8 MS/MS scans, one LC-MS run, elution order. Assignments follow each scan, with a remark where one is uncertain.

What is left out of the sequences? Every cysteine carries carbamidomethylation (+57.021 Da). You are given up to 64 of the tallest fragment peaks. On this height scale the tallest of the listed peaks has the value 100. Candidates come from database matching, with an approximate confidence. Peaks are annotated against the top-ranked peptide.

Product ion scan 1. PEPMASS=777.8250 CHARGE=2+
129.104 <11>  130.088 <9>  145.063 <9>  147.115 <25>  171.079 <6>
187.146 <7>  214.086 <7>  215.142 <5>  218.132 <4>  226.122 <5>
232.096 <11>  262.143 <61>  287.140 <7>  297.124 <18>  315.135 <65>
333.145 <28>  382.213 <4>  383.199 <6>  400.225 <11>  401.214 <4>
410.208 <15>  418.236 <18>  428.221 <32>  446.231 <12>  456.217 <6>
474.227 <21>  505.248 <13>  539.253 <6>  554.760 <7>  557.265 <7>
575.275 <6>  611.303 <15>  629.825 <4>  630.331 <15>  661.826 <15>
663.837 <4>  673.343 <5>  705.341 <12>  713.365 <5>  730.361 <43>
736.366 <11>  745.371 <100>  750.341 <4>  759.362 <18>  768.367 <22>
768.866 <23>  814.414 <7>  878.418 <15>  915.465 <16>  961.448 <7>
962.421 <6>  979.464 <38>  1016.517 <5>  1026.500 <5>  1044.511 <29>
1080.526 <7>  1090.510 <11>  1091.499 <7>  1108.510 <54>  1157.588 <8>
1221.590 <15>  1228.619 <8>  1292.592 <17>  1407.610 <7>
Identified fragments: 130.088 is y(1)-17, 147.115 is y(1), 505.248 is y(4)
Best match: TPQCQSCGMPM[Oxidation]NK
Posterior probability: 0.60
Runners-up: -

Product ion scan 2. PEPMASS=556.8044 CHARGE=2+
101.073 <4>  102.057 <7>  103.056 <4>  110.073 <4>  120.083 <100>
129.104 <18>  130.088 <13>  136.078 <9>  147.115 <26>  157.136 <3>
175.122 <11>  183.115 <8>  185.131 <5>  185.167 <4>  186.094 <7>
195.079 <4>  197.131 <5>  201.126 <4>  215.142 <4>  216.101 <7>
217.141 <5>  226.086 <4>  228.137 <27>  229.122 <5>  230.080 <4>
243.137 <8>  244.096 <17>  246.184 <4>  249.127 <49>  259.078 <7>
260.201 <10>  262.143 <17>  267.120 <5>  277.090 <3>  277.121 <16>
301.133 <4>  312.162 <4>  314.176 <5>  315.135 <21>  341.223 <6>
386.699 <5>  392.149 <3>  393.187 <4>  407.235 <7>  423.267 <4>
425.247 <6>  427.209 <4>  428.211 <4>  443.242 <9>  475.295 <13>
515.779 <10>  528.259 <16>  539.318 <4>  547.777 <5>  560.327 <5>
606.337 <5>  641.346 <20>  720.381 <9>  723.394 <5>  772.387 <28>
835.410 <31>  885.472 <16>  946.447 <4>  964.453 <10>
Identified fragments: 101.073 is a(2), 110.073 is H immonium, 175.122 is y(1), 228.137 is b(3), 341.223 is b(4), 386.699 is y(6)^2+, 427.209 is y(3), 443.242 is y(7)^2+, 528.259 is y(4), 641.346 is y(5), 772.387 is y(6), 885.472 is y(7)
Best match: GAVLMITHDR
Posterior probability: 0.99
Runners-up: -
Probable co-eluting peptide: FEDNMSQIK (2+), giving 147.115 is y(1), 260.201 is y(2), 277.121 is b(2), 392.149 is b(3), 475.295 is y(4), 606.337 is y(5), 720.381 is y(6), 835.410 is y(7), 964.453 is y(8)

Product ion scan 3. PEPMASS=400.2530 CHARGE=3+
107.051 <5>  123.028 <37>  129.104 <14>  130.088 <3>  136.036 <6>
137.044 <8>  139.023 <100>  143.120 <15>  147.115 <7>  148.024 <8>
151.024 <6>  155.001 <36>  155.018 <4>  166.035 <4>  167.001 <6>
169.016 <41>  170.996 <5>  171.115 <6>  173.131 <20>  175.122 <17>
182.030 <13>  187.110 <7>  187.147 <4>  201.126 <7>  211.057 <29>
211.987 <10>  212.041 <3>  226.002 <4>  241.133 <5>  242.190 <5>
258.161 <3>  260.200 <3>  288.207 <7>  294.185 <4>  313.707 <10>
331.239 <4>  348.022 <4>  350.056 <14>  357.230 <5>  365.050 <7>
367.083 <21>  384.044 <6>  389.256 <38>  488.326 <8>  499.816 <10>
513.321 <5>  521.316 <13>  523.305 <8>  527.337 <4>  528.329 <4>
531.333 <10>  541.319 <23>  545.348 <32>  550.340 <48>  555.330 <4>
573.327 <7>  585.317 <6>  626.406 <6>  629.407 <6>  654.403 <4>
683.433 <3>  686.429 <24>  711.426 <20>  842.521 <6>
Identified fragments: 173.131 is a(2), 175.122 is y(1), 201.126 is b(2), 288.207 is y(2), 357.230 is b(3), 389.256 is y(3), 488.326 is y(4), 499.816 is y(9)^2+, 513.321 is a(5), 523.305 is b(5)-18, 527.337 is y(5)-18, 541.319 is b(5), 545.348 is y(5), 550.340 is y(10)^2+, 626.406 is a(6), 654.403 is b(6), 683.433 is a(7), 711.426 is b(7), 842.521 is y(8)
Best match: VTRPSLGVTLR
Posterior probability: 0.99
Runners-up: -

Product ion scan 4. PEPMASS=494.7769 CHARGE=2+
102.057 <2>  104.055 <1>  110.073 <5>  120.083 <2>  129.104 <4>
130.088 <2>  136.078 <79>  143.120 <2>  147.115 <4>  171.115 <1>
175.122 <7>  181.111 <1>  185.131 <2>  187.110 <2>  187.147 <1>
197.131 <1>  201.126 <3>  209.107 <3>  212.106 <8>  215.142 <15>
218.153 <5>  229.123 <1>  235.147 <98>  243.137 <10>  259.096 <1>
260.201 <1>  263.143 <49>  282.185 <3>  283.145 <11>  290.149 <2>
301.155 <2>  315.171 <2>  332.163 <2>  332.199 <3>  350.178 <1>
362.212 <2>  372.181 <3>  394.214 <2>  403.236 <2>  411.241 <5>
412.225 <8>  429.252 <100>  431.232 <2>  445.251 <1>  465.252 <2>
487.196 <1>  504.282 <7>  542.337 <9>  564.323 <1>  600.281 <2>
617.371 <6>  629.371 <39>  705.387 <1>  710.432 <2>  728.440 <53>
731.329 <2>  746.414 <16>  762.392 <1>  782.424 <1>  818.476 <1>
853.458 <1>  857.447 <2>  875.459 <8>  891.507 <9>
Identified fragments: 102.057 is E immonium, 175.122 is y(1), 215.142 is a(2), 243.137 is b(2), 290.149 is y(2), 372.181 is b(3), 403.236 is y(3), 504.282 is y(4), 617.371 is y(5), 746.414 is y(6), 857.447 is y(7)-18, 875.459 is y(7)
Best match: IEELTIDR
Posterior probability: 0.90
Runners-up: -

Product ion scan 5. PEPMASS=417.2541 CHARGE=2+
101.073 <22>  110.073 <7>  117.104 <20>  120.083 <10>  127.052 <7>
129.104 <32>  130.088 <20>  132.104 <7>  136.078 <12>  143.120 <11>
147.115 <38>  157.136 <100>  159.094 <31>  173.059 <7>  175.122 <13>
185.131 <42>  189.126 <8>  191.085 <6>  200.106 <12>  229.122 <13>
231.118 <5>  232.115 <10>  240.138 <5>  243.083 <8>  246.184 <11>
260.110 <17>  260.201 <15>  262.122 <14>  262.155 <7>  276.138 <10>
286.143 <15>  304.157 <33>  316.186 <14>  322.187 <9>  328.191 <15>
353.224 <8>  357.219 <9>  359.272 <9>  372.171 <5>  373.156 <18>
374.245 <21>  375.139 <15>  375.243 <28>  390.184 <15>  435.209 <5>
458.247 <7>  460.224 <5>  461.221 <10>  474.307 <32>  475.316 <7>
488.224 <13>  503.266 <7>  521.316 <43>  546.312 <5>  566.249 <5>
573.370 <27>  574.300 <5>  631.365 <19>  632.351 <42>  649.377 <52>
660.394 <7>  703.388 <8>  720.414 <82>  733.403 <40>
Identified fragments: 101.073 is Q immonium, 120.083 is F immonium, 129.104 is y(1)-18, 130.088 is y(1)-17, 147.115 is y(1), 157.136 is a(2), 185.131 is b(2), 200.106 is internal AQ, 260.201 is y(2), 262.122 is internal FN, 276.138 is internal QF, 357.219 is y(3)-17, 374.245 is y(3), 390.184 is internal QFN, 461.221 is internal AQFN, 503.266 is internal QFNI, 521.316 is y(4), 632.351 is y(5)-17, 649.377 is y(5), 703.388 is y(6)-17, 720.414 is y(6)
Best match: LAQFNIK
Posterior probability: 0.99
Runners-up: -

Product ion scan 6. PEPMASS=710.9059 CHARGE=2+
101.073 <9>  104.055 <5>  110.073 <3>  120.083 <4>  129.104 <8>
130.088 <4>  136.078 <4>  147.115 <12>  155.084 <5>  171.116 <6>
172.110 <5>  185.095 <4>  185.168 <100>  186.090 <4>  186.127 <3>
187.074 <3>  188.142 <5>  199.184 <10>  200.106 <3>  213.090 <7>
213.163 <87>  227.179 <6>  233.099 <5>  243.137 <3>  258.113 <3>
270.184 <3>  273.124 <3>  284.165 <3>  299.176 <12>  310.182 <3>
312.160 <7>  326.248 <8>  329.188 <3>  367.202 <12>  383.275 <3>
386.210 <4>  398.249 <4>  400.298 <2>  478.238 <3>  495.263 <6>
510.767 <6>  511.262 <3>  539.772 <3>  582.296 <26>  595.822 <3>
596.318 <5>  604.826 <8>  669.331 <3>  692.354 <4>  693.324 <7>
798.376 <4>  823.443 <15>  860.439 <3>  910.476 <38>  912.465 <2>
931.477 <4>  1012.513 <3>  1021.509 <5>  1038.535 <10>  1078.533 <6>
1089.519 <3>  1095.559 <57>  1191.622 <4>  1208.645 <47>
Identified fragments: 101.073 is Q immonium, 129.104 is y(1)-18, 130.088 is y(1)-17, 136.078 is Y immonium, 147.115 is y(1), 171.116 is internal LG, 185.168 is a(2), 186.090 is internal GQ, 199.184 is internal IL-28, 213.163 is b(2), 227.179 is internal IL, 273.124 is internal GQS, 299.176 is internal LGQ, 310.182 is y(2), 326.248 is b(3), 329.188 is internal QSL, 367.202 is y(3), 383.275 is b(4), 386.210 is internal LGQS, 478.238 is y(4)-17, 495.263 is y(4), 510.767 is y(9)-18^2+, 511.262 is y(9)-17^2+, 539.772 is y(10)-17^2+, 582.296 is y(5), 595.822 is y(11)-18^2+, 596.318 is y(11)-17^2+, 604.826 is y(11)^2+, 693.324 is y(6)-17, 823.443 is y(7), 910.476 is y(8), 1021.509 is y(9)-17, 1038.535 is y(9), 1078.533 is y(10)-17, 1095.559 is y(10), 1191.622 is y(11)-17, 1208.645 is y(11)
Best match: VILGQSLQSQGYK
Posterior probability: 0.99
Runners-up: -

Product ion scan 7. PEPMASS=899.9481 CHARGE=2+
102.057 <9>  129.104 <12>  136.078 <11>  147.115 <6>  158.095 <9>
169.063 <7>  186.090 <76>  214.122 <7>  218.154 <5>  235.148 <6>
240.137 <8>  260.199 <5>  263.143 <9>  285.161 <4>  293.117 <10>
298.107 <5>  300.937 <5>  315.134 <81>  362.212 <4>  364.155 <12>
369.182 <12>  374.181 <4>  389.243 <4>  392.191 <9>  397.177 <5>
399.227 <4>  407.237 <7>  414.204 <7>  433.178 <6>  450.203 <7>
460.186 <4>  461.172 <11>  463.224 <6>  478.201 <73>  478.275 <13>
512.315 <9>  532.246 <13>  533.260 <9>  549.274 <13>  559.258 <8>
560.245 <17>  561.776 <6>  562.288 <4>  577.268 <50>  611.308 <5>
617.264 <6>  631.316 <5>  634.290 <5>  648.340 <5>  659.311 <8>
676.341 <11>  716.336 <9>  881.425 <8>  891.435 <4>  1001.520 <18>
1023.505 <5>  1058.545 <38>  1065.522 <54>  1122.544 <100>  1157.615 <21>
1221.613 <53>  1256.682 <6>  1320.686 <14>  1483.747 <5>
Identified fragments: 102.057 is E immonium, 129.104 is y(1)-18, 136.078 is Y immonium, 147.115 is y(1), 158.095 is a(2), 169.063 is b(2)-17, 186.090 is b(2), 235.148 is internal YV-28, 260.199 is y(2), 263.143 is internal YV, 293.117 is internal EY, 298.107 is b(3)-17, 315.134 is b(3), 362.212 is internal YVV, 364.155 is internal AEY, 407.237 is y(3), 450.203 is a(4), 460.186 is b(4)-18, 461.172 is b(4)-17, 463.224 is internal AEYV, 478.201 is b(4), 478.275 is y(4), 533.260 is y(10)^2+, 549.274 is a(5), 559.258 is b(5)-18, 560.245 is b(5)-17, 561.776 is y(11)^2+, 577.268 is b(5), 611.308 is y(12)^2+, 648.340 is a(6), 659.311 is b(6)-17, 676.341 is b(6), 716.336 is b(7)-17, 1001.520 is y(10)-64, 1058.545 is y(11)-64, 1065.522 is y(10), 1122.544 is y(11), 1157.615 is y(12)-64, 1221.613 is y(12), 1256.682 is y(13)-64, 1320.686 is y(13), 1483.747 is y(14)
Best match: NAEYVVGPSGSCVAM[Oxidation]LK via the M+1 peak
Posterior probability: 0.90
Runners-up: -

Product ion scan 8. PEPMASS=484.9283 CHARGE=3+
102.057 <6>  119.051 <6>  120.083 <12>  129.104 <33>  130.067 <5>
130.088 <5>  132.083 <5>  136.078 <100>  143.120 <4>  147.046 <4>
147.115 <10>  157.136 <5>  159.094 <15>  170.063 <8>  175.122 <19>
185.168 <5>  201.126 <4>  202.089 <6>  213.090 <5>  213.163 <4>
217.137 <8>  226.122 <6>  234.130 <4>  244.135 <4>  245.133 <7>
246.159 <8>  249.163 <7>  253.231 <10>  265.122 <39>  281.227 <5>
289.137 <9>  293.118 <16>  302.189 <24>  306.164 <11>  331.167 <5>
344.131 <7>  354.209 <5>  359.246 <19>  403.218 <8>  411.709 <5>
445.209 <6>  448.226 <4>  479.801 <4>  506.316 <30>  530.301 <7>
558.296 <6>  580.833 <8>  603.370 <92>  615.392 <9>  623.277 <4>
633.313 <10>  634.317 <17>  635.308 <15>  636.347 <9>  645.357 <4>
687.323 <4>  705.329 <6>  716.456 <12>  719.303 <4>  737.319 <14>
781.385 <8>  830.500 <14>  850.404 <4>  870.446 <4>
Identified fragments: 102.057 is E immonium, 120.083 is F immonium, 136.078 is Y immonium, 175.122 is y(1), 217.137 is internal PF-28, 244.135 is internal DK, 245.133 is internal PF, 246.159 is y(2), 265.122 is a(2), 293.118 is b(2), 302.189 is y(5)^2+, 331.167 is internal SDK, 359.246 is y(3), 445.209 is internal SDKN, 479.801 is y(8)^2+, 506.316 is y(4), 580.833 is y(10)^2+, 603.370 is y(5), 623.277 is b(5), 636.347 is y(11)-18^2+, 645.357 is y(11)^2+, 716.456 is y(6), 719.303 is b(6)-18, 737.319 is b(6), 830.500 is y(7), 850.404 is b(7)
Best match: YESDKNLPFLAR
Posterior probability: 0.99
Runners-up: -

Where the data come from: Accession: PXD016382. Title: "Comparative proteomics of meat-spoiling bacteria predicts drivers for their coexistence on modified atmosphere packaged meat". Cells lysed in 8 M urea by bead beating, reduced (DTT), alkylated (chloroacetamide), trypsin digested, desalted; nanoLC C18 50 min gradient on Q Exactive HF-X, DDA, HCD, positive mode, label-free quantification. Conditions of this sample: material: bacterial cells; medium: meat simulation medium; time: exponential growth phase. Peptides were produced with trypsin as the protease. Peptides were fragmented with HCD and the spectra were recorded on Q Exactive HF-X.